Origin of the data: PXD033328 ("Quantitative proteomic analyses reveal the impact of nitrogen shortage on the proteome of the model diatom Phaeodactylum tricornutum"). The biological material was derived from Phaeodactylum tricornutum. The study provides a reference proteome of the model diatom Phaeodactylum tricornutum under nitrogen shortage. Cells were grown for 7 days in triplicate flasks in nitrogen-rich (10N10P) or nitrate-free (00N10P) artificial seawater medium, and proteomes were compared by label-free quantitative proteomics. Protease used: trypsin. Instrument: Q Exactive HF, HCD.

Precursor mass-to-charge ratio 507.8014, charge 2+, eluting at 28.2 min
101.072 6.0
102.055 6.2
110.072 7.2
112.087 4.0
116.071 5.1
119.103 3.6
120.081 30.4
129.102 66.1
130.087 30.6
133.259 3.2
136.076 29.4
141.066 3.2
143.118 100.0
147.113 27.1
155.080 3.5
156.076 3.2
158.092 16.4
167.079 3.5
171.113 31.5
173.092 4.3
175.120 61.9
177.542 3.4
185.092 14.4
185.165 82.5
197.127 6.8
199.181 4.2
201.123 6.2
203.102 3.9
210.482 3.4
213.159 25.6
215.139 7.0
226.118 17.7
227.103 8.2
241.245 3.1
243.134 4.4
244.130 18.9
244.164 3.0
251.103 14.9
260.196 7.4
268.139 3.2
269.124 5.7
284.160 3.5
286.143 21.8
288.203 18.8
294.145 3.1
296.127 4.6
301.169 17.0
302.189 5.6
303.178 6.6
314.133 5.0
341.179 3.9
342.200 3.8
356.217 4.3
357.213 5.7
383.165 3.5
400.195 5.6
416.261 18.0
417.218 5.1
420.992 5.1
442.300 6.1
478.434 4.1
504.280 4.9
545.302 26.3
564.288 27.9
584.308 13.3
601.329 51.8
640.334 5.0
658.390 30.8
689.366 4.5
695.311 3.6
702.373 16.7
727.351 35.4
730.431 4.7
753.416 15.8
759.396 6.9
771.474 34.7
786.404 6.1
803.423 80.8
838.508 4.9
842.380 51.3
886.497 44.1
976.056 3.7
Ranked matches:
1. KDLIELQR (confidence 0.99)
Formula: C44H79N13O14; Calculated monoisotopic mass: 1013.5869 Da; Mass error: +1.3 ppm; Bond coverage: 7 of 7; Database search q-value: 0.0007
Fragment annotation: 101.072 -> imm. Q; 102.055 -> imm. E; 112.087 -> imm. R-NH3; 158.092 -> y1-NH3; 175.120 -> y1; 226.118 -> b2-H2O; 227.103 -> b2-NH3; 244.130 -> b2; 303.178 -> y2; 342.200 -> internal-DLI; 356.217 -> internal-LIE; 357.213 -> b3; 416.261 -> y3; 545.302 -> y4; 658.390 -> y5; 771.474 -> y6; 886.497 -> y7
Likely interfering peptide: AVDYFNQR (2+, m/z 506.75): 171.113 -> b2; 417.218 -> y3; 564.288 -> y4; 727.351 -> y5; 842.380 -> y6